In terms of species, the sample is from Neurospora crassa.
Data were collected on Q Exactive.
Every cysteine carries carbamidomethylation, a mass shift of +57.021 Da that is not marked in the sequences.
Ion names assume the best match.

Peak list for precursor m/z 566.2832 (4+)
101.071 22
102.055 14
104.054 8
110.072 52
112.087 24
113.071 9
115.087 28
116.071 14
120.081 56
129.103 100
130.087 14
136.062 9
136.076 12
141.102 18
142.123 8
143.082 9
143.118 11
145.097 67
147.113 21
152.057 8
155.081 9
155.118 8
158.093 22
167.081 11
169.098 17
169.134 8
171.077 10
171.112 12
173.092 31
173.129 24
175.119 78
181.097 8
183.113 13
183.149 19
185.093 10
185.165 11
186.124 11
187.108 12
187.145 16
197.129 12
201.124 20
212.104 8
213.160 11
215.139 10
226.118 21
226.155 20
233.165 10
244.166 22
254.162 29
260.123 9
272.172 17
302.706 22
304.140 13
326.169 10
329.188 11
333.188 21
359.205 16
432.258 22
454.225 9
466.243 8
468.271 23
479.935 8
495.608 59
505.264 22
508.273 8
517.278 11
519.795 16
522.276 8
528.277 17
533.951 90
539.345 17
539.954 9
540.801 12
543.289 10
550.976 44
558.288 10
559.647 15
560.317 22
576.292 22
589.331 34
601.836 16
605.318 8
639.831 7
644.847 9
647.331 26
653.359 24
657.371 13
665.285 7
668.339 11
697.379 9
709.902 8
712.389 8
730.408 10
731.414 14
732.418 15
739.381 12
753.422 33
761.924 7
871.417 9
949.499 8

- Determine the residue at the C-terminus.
  Arginine, symbol R.

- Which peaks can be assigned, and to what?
  101.07 imm Q, 104.05 imm M, 110.07 imm H, 112.09 imm R-NH3, 158.09 y1-NH3, 175.12 y1, 254.16 b2, 329.19 y6(2+), 333.19 y3, 432.26 y4, 454.23 b4-H3PO4, 543.29 y5-NH3, 560.32 y5, 657.37 y6, 665.29 b5

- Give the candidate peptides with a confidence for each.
  RPS(+79.97)MLVSQSSHLTTPQVASR (0.85); or RPSMLVS(+79.97)QSSHLTTPQVASR (0.05)
Localization is not certain.

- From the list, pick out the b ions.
  b2 and b5.

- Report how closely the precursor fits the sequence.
  Theoretical m/z = 566.2820, thus error = +2.2 ppm.